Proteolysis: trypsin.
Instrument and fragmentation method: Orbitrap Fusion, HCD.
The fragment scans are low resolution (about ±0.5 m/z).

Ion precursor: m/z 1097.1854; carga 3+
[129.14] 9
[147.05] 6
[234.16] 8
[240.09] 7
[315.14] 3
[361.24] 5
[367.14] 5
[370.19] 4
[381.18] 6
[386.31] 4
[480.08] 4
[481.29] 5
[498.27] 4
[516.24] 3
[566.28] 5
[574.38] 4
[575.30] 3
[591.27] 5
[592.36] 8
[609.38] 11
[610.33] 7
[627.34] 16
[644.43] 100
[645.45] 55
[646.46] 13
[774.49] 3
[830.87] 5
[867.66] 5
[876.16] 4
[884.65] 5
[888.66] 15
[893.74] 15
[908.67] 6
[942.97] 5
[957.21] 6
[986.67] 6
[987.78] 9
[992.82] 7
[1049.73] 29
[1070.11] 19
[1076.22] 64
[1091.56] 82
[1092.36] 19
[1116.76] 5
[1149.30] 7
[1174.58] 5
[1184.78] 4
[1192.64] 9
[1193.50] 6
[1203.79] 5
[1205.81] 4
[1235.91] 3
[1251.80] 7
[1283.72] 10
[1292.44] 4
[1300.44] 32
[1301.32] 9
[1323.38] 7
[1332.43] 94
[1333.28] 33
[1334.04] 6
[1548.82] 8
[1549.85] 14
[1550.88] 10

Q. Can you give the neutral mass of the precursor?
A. 3288.534 Da, calculated as (m/z − 1.00728) × 3.

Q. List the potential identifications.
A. EKGPSQPPTAAQPSGPVNM[Oxidation]EETRPEGGYFSK
Probability: 99%

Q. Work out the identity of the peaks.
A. 129.14 y1-H2O, 147.05 y1, 234.16 y2, 240.09 b2-H2O, 315.14 b3, 381.18 y3, 481.29 b5-H2O, 609.38 b6-H2O, 627.34 b6, 830.87 y14++, 888.66 y25+++, 1049.73 y19++, 1091.56 prec-H2O+++, 1149.30 y21++, 1174.58 b12-H2O, 1184.78 y22++, 1192.64 b12, 1193.50 b12 13C, 1203.79 b23++, 1283.72 y24++, 1332.43 y25++

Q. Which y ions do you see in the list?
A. y1, y2, y3, y14, y19, y21, y22, y24 and y25.